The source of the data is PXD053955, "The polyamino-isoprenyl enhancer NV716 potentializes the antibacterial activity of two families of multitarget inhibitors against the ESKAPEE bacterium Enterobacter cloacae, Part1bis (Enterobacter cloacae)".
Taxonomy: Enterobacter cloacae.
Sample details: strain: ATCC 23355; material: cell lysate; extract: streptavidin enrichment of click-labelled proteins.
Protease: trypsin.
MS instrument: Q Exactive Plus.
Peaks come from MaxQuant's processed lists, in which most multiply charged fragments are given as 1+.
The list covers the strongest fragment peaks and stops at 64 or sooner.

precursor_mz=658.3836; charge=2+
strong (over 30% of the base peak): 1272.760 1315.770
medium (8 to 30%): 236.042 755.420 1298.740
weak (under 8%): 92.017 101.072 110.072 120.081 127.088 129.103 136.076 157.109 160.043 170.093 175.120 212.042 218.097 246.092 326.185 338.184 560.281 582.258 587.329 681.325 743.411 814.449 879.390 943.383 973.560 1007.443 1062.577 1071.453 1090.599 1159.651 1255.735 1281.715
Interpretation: RQALK(carb)GYLPAR
Est. probability: 35%
Explained peaks:
m/z 175.120: y1
m/z 326.185: y3-NH3
m/z 973.560: b8
m/z 136.076: immonium Y
m/z 101.072: immonium Q
m/z 157.109: y1-H2O
m/z 1159.651: y10